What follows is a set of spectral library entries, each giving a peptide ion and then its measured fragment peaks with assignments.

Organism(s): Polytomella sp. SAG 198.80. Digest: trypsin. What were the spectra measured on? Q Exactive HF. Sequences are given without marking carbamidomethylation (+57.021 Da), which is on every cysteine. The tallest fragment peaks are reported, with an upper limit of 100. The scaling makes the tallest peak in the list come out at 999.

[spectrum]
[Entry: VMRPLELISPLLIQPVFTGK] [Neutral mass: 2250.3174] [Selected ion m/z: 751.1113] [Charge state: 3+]
120.081|19 [imm. F]
129.102|13 [y1-H2O]
147.113|11 [y1]
169.133|11 [int. PV-CO]
175.118|10
183.149|40 [int. PL-CO]
197.128|14 [int. PV]
199.181|17 [int. LI-CO]
201.123|18 [int. IS]
204.134|18 [y2]
211.144|69 [int. PL]
218.150|11
227.174|19 [int. LI]
242.149|25 [int. IQ]
249.120|10
270.181|24
280.165|13 [int. ISP-H2O]
289.161|10
298.175|46 [int. ISP]
305.181|77 [y3]
324.228|61 [int. PLL]
325.187|15 [int. QPV]
344.195|35 [int. PVF]
358.165|12
363.702|12 [b6^2]
379.714|13 [y7-H2O^2]
383.266|15
387.217|42 [b3]
406.245|11
409.318|13
411.259|37 [int. LISP]
414.234|16
420.242|29 [b7^2]
427.234|40
434.237|25 [y4-H2O]
437.310|11 [int. PLLI]
445.245|47 [int. PVFT]
452.248|204 [y4]
455.227|13
511.295|84 [b9-H2O^2]
520.297|81 [b9^2]
524.346|21
528.283|23
535.214|14
551.318|41 [y5]
552.230|14
560.319|16 [b10-NH3^2]
565.369|32 [int. PLLIQ]
568.829|96 [b10^2]
583.319|18
585.333|19
625.369|21 [b11^2]
630.354|53 [y6-H2O]
641.330|31
648.370|999 [y6]
669.400|43
681.373|19
687.358|174
697.397|52
709.373|62 [b6-NH3]
726.394|649 [b6]
729.885|24
733.398|34
759.405|509 [y7-NH3]
776.427|160 [y7]
784.424|80
787.465|56
811.479|127 [a7]
839.477|894 [b7]
848.430|48
855.459|113
889.516|481 [y8]
908.531|47
919.460|75
924.567|410 [a8]
936.528|40
952.564|571 [b8]
1002.598|461 [y9]
1009.576|63
1011.595|354 [a9]
1021.586|591 [b9-H2O]
1039.596|882 [b9]
1055.518|55
1115.670|80 [y10]
1212.722|280 [y11]
1221.745|345 [a11]
1249.738|777 [b11]
1334.800|255
1362.800|390 [b12]
Match confidence: confident, 99%

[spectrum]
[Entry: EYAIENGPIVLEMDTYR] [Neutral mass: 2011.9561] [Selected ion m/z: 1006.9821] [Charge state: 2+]
120.081|24
129.102|21
136.075|27 [imm. Y]
157.133|14
175.119|32 [y1]
183.149|18 [int. PI-CO]
186.087|18
197.127|11
201.123|13
210.024|10
211.144|15 [int. PI]
217.134|19
226.083|17
227.101|12
228.134|16
233.131|22
235.108|20 [int. YA]
243.109|35
244.166|11
245.129|21
258.146|20
261.126|17
265.118|35 [a2]
279.169|21
293.112|57 [b2]
299.173|21
303.909|41
311.170|19
315.203|14
318.146|34
328.198|16
339.202|14
346.139|45 [b3-H2O]
364.150|105 [b3]
376.223|33
391.196|29
402.235|98
431.231|51
439.228|50 [y3]
460.223|26
464.286|46
466.238|44
485.241|26
494.223|27
521.201|35
554.262|50 [y4]
583.281|53
660.294|62
685.293|112 [y5]
709.410|53
814.339|224 [y6]
817.402|72
874.464|77
927.414|503 [y7]
943.470|255
948.444|137
1026.486|451 [y8]
1138.586|156
1162.567|231
1236.622|999 [y10]
1239.643|238
1261.616|206
1293.642|764 [y11]
1407.692|737 [y12]
1519.697|253 [y13-NH3]
1536.706|872 [y13]
1669.770|190
Match confidence: confident, 99%

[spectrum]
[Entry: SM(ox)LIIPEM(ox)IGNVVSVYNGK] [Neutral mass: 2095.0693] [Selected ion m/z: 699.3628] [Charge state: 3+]
110.071|18
120.081|87
129.102|46 [y1-H2O]
136.076|57 [imm. Y]
147.113|33 [y1]
154.049|59
159.089|21
175.119|61
183.149|35
186.124|30 [y2-H2O]
187.107|33 [y2-NH3]
197.129|28
201.123|46
204.134|52 [y2]
218.048|25
228.135|51
233.131|21
235.075|295 [b2]
239.094|18
268.165|37
271.140|41 [int. GNV]
278.115|23 [int. YN]
283.142|23
285.156|29 [int. IGN]
288.203|17
294.181|23
301.152|71 [y3-NH3]
303.213|29
303.903|32
310.139|39
311.172|34
318.178|129 [y3]
325.187|17
330.147|32 [b3-H2O]
339.204|25
343.200|24
346.140|26
348.158|504 [b3]
349.223|16
356.127|44 [int. PEM(ox)-H2O]
362.172|60
374.138|432 [int. PEM(ox)]
382.207|20
402.211|20
433.247|253 [y8^2]
443.231|58 [b4-H2O]
447.197|35
459.228|42
461.242|603 [b4]
464.215|105 [y4-NH3]
481.238|372 [y4]
487.236|318
510.333|33
538.300|35
544.250|36
546.334|65 [a5]
574.328|331 [b5]
580.312|231 [y5]
586.253|45
594.287|43
598.278|38
622.297|41
642.276|62
650.314|62 [y6-NH3]
654.342|52
658.288|262 [int. PEM(ox)IGN]
662.327|72
667.340|867 [y6]
677.345|68
679.373|46
688.400|54
693.359|171 [precursor-H2O^3]
697.438|553
719.377|54
729.369|193
732.353|50
748.386|211 [y7-H2O]
757.357|333
761.874|63 [y14^2]
766.410|999 [y7]
771.364|65
793.421|127
800.419|99 [b7]
803.418|221
834.383|106
842.455|86
856.417|78
864.462|274
942.447|660
947.447|197 [b8]
950.496|158
962.489|161 [y9-NH3]
979.512|242 [y9]
996.510|103 [y18-NH3^2]
1019.508|168 [y10-NH3]
1036.539|647 [y10]
1091.567|171
1097.571|121
1134.567|161
1149.613|296 [y11]
Match confidence: confident, 99%